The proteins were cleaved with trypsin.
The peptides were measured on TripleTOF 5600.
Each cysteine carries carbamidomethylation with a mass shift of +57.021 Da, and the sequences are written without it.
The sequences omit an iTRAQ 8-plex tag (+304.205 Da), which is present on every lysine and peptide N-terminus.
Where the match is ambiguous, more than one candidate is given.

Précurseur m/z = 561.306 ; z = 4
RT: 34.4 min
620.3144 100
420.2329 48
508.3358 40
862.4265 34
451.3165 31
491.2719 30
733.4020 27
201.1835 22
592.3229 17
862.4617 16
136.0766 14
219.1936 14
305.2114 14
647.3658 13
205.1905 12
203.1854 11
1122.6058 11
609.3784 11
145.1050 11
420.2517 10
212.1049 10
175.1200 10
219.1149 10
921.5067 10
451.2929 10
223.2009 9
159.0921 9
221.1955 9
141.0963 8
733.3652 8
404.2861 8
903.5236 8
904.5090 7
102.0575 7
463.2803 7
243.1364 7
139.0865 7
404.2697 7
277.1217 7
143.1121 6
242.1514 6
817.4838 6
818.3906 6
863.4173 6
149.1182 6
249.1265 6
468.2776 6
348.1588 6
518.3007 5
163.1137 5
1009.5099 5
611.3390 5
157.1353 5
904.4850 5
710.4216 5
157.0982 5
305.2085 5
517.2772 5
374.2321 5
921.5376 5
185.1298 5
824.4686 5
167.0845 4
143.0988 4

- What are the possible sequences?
  DAELEFAIQPNTTGK
Confidence: very high, 99%

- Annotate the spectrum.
  305.2114 = intact tag | 420.2329 = b1 | 451.3165 = y1 | 463.2803 = a2 | 491.2719 = b2 | 508.3358 = y2 | 592.3229 = a3 | 609.3784 = y3 | 620.3144 = b3 | 710.4216 = y4 | 733.4020 = b4 | 824.4686 = y5 | 862.4617 = b5 | 903.5236 = y6-H2O | 904.5090 = y6-NH3 | 921.5376 = y6 | 1009.5099 = b6

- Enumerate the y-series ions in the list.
  y1, y2, y3, y4, y5 and y6.